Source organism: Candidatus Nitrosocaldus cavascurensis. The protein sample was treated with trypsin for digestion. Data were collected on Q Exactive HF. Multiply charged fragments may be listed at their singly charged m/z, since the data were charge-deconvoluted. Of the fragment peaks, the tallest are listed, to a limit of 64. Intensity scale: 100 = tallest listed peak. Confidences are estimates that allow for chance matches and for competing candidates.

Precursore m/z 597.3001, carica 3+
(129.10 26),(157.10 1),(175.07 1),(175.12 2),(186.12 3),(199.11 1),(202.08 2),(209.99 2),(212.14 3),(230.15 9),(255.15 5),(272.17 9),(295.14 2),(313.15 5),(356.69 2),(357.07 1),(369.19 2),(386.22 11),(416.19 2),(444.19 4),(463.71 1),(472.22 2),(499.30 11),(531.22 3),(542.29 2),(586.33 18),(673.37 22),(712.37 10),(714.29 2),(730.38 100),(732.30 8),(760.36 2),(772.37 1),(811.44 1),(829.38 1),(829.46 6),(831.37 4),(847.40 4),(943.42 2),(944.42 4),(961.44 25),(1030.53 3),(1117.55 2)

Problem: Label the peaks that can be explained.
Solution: 129.10 [internal-VG-CO], 157.10 [internal-VG], 175.07 [internal-SS], 175.12 [y1], 199.11 [internal-PT], 202.08 [internal-SN], 212.14 [b2-H2O], 230.15 [b2], 255.15 [y2-NH3], 272.17 [y2], 295.14 [internal-PTN-H2O], 313.15 [internal-PTN], 356.69 [y7-H2O 2+], 369.19 [y3-NH3], 386.22 [y3], 444.19 [internal-PTNM], 472.22 [b9-H2O 2+], 499.30 [y4], 531.22 [internal-PTNMS], 542.29 [b5], 586.33 [y5], 673.37 [y6], 712.37 [y7-H2O], 730.38 [y7], 760.36 [b7], 772.37 [y15-NH3 2+], 811.44 [y8-H2O], 829.38 [b8-H2O], 829.46 [y8], 847.40 [b8], 944.42 [b9-NH3], 961.44 [b9], 1030.53 [y10], 1117.55 [y11]

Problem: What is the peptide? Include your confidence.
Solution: TKPTNMSSNVGSSINPR
Probability correct: 0.98

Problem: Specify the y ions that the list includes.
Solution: y1, y2, y3, y4, y5, y6, y7, y8, y10 and y11.